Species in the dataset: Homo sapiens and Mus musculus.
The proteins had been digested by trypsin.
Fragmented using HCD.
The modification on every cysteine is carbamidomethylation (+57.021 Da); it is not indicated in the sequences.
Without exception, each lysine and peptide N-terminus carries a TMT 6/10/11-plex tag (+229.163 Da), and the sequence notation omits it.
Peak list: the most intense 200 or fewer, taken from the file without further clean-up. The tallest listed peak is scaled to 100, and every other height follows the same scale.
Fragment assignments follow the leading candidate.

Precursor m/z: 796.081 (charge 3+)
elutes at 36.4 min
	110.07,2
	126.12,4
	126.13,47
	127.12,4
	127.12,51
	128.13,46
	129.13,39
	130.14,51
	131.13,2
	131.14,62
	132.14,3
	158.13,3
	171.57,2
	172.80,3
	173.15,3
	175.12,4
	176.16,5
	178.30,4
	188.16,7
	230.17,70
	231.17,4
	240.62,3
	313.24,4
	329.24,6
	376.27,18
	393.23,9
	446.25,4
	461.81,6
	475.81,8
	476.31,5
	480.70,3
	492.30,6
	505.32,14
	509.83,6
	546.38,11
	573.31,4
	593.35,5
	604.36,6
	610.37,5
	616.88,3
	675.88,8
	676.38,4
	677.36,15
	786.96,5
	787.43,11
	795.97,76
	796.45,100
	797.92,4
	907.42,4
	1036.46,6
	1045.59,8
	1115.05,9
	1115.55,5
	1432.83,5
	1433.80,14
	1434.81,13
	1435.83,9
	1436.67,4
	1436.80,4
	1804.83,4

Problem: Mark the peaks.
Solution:
reporter ion: 126.12
reporter ion: 126.13
reporter ion: 127.12
reporter ion: 128.13
reporter ion: 129.13
reporter ion: 130.14
reporter ion: 131.14
reporter ion 13C: 132.14
cleaved tag: 230.17
cleaved tag 13C: 231.17
y1: 376.27
b1: 393.23
b4(2+): 475.81
b4(2+) 13C: 476.31
b2: 492.30
y2: 505.32
b3: 593.35
b8(2+): 675.88
b8(2+) 13C: 676.38
y4: 677.36
b10(2+): 797.92
y6: 907.42
y7: 1036.46

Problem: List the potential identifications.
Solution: YVTKPTSDEDDGDEK
Est. probability: 99%

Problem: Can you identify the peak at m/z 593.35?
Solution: m/z 593.35 represents b3, namely the first 3 residues (YVT), charge 1+.

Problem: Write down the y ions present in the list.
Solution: y1, y2, y4, y6 and y7.

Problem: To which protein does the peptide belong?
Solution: Ubiquitin carboxyl-terminal hydrolase 11 (Usp11, Q99K46, Mus musculus), residues 590 to 604.